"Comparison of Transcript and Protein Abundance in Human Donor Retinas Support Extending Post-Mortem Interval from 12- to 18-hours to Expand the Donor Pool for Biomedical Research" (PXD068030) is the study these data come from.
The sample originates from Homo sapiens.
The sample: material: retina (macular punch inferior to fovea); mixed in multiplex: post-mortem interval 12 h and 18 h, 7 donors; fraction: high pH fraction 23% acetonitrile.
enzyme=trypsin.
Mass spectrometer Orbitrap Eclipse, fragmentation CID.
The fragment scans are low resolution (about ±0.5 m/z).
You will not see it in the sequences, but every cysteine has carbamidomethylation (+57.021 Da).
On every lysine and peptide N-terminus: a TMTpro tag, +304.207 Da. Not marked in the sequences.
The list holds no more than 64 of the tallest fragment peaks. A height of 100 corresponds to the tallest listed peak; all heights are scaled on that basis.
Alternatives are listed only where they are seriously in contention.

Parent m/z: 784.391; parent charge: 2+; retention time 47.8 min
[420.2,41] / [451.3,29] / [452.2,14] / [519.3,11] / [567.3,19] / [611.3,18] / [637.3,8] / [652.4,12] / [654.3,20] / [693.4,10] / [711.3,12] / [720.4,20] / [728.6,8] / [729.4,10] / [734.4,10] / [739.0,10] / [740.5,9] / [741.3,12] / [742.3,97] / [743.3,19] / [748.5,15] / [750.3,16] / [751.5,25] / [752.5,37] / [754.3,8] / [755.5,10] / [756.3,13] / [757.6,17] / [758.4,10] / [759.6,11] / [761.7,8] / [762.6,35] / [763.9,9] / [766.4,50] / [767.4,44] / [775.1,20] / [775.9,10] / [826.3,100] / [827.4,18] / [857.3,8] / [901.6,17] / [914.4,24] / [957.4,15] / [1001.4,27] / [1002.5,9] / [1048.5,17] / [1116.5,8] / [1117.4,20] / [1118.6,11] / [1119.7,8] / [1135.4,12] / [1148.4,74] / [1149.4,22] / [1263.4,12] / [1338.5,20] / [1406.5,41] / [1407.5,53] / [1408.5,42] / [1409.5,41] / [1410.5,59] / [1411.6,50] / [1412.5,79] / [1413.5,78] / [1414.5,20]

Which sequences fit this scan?
DFSGDMCK
Posterior probability: 99%
Lower-ranked matches: -

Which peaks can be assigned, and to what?
826.3 b5, 742.3 y3, 1148.4 y7, 420.2 b1, 451.3 y1, 1001.4 y6, 914.4 y5, 1149.4 y7 13C, 654.3 b3, 1117.4 b7, 743.3 y3 13C, 567.3 b2, 611.3 y2, 827.4 b5 13C, 957.4 b6, 711.3 b4, 1118.6 b7 13C, 1002.5 y6 13C, 857.3 y4, 637.3 b3-NH3

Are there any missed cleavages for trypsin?
No missed sites.